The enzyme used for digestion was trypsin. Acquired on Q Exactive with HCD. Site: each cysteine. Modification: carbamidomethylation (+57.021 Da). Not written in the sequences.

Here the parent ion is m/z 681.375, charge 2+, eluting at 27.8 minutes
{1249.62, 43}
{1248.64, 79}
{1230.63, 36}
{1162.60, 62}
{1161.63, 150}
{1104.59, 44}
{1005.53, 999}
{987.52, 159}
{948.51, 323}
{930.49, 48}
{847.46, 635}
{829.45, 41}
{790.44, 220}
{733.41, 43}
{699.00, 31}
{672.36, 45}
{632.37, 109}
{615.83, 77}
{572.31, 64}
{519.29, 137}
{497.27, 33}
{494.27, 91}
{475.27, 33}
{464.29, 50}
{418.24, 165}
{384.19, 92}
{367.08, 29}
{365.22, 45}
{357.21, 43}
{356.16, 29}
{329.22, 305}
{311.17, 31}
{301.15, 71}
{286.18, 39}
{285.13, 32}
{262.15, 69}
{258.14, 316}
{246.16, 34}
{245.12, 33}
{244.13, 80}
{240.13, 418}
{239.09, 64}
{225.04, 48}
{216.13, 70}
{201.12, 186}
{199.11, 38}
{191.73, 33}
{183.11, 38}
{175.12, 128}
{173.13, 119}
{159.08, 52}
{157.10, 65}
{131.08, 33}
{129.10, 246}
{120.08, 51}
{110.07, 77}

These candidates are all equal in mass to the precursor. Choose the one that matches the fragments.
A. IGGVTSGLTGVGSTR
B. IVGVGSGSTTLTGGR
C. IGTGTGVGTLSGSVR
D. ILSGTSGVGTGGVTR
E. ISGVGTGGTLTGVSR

ISGVGTGGTLTGVSR, labeled E. Number of matched b and y ions: 6 for A, 2 for B, 3 for C, 4 for D and 17 for E.

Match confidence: 0.99
Peak identities:
y1	175.12
y2	262.15
y4	418.24
y5	519.29
y6	632.37
y7	733.41
y8	790.44
y9	847.46
y10	948.51
y11	1005.53
y12	1104.59
y13	1161.63
y14	1248.64
b2	201.12
b3	258.14
b4	357.21
b7	572.31
y2-17	245.12
y9-18	829.45
y10-18	930.49
y11-18	987.52
y11-18^2	494.27
y14-18	1230.63
y14-18^2	615.83
b2-18	183.11
b3-18	240.13
b6-18	497.27
a2	173.13
a4	329.22
parent-18^2	672.36
internal GV-28	129.10
internal GT-28	131.08
internal GV	157.10
internal GT	159.08
internal SGV	244.13
internal SGVG	301.15